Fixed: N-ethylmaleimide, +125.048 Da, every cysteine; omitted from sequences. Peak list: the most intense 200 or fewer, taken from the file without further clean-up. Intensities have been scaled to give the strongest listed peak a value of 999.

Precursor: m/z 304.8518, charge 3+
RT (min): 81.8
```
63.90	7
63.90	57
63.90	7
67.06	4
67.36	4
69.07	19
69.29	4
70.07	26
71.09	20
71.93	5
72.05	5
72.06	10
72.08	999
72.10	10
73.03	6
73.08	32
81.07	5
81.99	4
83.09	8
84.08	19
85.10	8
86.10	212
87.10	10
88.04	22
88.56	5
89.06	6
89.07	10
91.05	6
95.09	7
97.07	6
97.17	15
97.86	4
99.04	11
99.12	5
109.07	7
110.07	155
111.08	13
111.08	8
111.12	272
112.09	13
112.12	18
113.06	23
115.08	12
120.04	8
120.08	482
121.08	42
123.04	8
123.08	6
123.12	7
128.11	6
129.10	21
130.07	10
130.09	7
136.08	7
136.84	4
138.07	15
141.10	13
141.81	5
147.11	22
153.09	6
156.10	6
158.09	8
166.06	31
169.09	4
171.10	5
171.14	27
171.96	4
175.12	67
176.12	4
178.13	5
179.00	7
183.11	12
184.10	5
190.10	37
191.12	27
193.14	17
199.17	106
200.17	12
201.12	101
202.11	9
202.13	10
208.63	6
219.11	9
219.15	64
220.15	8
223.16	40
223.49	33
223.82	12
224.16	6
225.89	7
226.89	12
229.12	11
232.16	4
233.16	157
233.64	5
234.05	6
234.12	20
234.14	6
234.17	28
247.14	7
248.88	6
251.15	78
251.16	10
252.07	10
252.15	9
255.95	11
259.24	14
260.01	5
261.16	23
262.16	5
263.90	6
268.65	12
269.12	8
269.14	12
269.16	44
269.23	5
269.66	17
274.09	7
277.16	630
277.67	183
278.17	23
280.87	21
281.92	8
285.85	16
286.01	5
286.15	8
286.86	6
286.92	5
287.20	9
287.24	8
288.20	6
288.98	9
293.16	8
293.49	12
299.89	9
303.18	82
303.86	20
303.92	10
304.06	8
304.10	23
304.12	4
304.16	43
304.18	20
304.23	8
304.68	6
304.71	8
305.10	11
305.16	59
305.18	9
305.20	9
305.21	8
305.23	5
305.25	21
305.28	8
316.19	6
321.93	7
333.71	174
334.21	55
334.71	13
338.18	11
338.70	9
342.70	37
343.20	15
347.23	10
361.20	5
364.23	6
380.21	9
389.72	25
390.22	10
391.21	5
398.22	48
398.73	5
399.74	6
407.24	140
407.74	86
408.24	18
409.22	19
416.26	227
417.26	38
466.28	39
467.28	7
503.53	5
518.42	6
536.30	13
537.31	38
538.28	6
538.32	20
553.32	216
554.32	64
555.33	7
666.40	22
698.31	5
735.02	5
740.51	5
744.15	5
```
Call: VFLHIQR
Posterior probability: 0.99
Runners-up: none
Molecular formula: C43H69N13O9
Calculated mass: 911.5341 Da
Share of listed intensity explained: 67%
Bonds covered: 6 of 6
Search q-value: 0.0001
Residues whose order the peaks leave open: none
Fragment assignments: 72.08 -> imm(V) | 73.08 -> imm(V) M+1 | 86.10 -> imm(L/I) | 87.10 -> imm(L/I) M+1 | 110.07 -> imm(H) | 111.08 -> imm(H) M+1 | 112.09 -> imm(R-NH3) | 120.08 -> imm(F) | 121.08 -> imm(F) M+1 | 158.09 -> y(1)-NH3 | 175.12 -> y(1) | 176.12 -> y(1) M+1 | 208.63 -> y(3)^2+ | 219.15 -> a(2) | 220.15 -> a(2) M+1 | 223.16 -> internal LH-CO | 224.16 -> internal LH-CO M+1 | 233.16 -> internal FL-CO | 247.14 -> b(2) | 251.15 -> internal LH | 252.15 -> internal LH M+1 | 261.16 -> internal FL | 262.16 -> internal FL M+1 | 268.65 -> y(4)-NH3^2+ | 277.16 -> y(4)^2+ | 277.67 -> y(4)^2+ M+1 | 278.17 -> y(4)^2+ M+2 | 286.15 -> y(2)-NH3 | 303.18 -> y(2) | 333.71 -> y(5)^2+ | 334.21 -> y(5)^2+ M+1 | 334.71 -> y(5)^2+ M+2 | 364.23 -> internal LHI | 398.22 -> internal FLH | 398.73 -> y(6)-NH3^2+ | 407.24 -> y(6)^2+ | 407.74 -> y(6)^2+ M+1 | 408.24 -> y(6)^2+ M+2 | 416.26 -> y(3) | 417.26 -> y(3) M+1 | 536.30 -> y(4)-NH3 | 553.32 -> y(4) | 554.32 -> y(4) M+1 | 555.33 -> y(4) M+2 | 666.40 -> y(5)

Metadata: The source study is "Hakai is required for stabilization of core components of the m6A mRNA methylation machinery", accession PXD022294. Species sampled: Drosophila melanogaster. Recorded for this sample: strain: S2R+; material: cells; genotype: control knockdown (lacZ dsRNA). Proteins were proteolysed with trypsin. Recorded with HCD fragmentation (instrument: Q Exactive Plus).